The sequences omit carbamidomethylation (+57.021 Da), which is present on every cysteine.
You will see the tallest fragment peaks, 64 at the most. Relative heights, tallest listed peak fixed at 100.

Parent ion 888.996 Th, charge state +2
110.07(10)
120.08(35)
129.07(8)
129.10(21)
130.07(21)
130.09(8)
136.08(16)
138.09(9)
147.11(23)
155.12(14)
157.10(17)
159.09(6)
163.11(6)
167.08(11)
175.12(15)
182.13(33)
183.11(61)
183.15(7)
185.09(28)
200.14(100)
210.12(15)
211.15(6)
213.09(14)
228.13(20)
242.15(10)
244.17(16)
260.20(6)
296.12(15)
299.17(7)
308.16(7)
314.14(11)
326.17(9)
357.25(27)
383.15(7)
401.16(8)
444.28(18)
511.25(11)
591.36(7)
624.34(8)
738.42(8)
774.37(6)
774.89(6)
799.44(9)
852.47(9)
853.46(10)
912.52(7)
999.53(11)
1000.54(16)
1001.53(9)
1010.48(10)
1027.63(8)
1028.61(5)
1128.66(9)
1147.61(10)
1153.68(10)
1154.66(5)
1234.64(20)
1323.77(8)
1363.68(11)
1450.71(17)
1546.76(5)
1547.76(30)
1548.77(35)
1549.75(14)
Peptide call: DPLQGILQLGQELQPK, 0.95
Modified residues: none
Elemental formula: C79H133N21O25
Calculated mass: 1775.9781 Da
Share of listed intensity explained: 18%
Protein: Huntingtin-interacting protein 1-related protein (Q6X276)
Protein's organism: Oryctolagus cuniculus
Assigned peaks: 129.10 (y1-18) | 130.09 (y1-17) | 147.11 (y1) | 185.09 (a2) | 213.09 (b2) | 244.17 (y2) | 308.16 (b3-18) | 326.17 (b3) | 511.25 (b5) | 624.34 (b6) | 799.44 (y7) | 912.52 (y8) | 1153.68 (y10) | 1323.77 (y12)
Likely also present: QVPSESFFNFFSPLK (2+, m/z 887.45): 228.13 (b2) | 260.20 (y2) | 357.25 (y3) | 444.28 (y4) | 738.42 (y6) | 852.47 (y7) | 999.53 (y8) | 1546.76 (y13)

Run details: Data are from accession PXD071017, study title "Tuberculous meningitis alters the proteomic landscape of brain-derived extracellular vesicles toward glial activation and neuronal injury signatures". Source species: Oryctolagus cuniculus. Sample details: material: brain-derived extracellular vesicles. Proteins were subjected to digestion with trypsin. Which instrument? Orbitrap Exploris 240.